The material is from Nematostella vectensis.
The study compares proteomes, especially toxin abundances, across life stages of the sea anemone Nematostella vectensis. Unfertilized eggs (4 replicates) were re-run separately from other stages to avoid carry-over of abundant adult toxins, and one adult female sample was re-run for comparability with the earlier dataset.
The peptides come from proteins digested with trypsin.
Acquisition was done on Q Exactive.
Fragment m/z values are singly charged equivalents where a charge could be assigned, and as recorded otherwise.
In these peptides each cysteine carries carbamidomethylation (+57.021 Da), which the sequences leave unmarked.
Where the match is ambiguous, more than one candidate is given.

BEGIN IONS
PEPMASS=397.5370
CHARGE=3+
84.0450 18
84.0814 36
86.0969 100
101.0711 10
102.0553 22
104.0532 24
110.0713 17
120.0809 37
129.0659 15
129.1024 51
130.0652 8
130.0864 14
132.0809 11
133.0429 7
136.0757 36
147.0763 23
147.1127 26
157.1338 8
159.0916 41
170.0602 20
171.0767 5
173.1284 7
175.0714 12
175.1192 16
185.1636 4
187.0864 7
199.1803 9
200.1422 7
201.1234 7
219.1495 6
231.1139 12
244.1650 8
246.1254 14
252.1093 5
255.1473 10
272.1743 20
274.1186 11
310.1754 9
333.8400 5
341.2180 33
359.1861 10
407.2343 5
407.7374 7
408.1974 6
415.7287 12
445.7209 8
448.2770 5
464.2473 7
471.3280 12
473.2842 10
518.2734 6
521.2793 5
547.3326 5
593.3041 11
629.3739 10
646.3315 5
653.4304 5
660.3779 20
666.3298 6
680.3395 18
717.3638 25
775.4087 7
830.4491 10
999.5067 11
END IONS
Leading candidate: SSWLAQHAYK (almost certain)
Mods: none
Molecular formula: C55H79N15O15
Monoisotopic mass: 1189.5880 Da
Bond coverage: 7 of 9
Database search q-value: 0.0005
Measured neutral mass: 1189.589 Da
Ions assigned:
- y1, 147.1127
- y2, 310.1754
- y4, 518.2734
- y5, 646.3315
- y6, 717.3638
- y6^2, 359.1861
- y7, 830.4491
- y7^2, 415.7287
- b2, 175.0714
- y1-H2O, 129.1024
- y1-NH3, 130.0864
- y8-NH3, 999.5067
- a2, 147.0763
- int AQHA, 408.1974
- immonium Q-NH3, 84.0450
- immonium K-NH3, 84.0814
- immonium L/I, 86.0969
- immonium Q, 101.0711
- immonium H, 110.0713
- immonium Y, 136.0757
- immonium W, 159.0916